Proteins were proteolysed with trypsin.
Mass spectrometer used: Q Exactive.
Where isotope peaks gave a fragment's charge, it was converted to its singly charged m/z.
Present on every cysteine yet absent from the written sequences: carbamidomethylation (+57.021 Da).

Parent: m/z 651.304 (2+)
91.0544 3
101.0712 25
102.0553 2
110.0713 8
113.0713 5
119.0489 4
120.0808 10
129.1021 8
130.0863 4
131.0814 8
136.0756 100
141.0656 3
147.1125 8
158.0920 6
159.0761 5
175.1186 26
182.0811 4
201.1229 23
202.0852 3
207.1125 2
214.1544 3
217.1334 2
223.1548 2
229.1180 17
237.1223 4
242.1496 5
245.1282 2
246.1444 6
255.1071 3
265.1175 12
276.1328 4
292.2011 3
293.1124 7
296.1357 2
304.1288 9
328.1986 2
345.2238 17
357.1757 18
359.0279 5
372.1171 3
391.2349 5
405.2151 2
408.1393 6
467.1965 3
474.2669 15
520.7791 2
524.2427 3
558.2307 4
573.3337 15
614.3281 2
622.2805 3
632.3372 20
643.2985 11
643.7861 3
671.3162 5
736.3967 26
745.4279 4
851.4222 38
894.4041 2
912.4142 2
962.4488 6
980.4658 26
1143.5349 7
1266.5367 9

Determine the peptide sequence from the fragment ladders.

For precursor m/z 651.304 and charge 2+: neutral mass 1300.593 Da.

In the y series, reading runs from the C-terminus and begins at water plus a proton (19.018):
y1 175.1186: +156.1008 = R
y3 345.2238: +170.1052 = perhaps A + V, or G + L/I (order unknown)
y4 474.2669: +129.0431 = E
y5 573.3337: +99.0668 = V
y6 736.3967: +163.0630 = Y
y7 851.4222: +115.0255 = D
y8 980.4658: +129.0436 = E
y9 1143.5349: +163.0691 = Y
Delta (MH+ - last y): 158.07 = perhaps A + S, or G + T (order unknown)

The steps fix [158.07]YEDYVE[170.1052]R, where a mass stands for residues that they leave open.

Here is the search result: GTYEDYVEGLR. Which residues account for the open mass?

Gap 158.07 -> GT (158.069)
Gap 170.1052 -> GL (170.106)
Total: 1300.594 Da calculated, 1300.593 Da from the precursor.

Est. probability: 0.99
Peak annotations: y1 at 175.1186, y3 at 345.2238, y4 at 474.2669, y5 at 573.3337, y6 at 736.3967, y7 at 851.4222, y8 at 980.4658, y9 at 1143.5349, b2 at 159.0761, y1-NH3 at 158.0920, y3-NH3 at 328.1986, y8-H2O at 962.4488, b2-H2O at 141.0656, b3-H2O at 304.1288, a2 at 131.0814, int(VE-CO) at 201.1229, int(VE) at 229.1180, int(TY-CO) at 237.1223, int(TY) at 265.1175, int(YE) at 293.1124, int(YED) at 408.1393, immonium E at 102.0553, immonium Y at 136.0756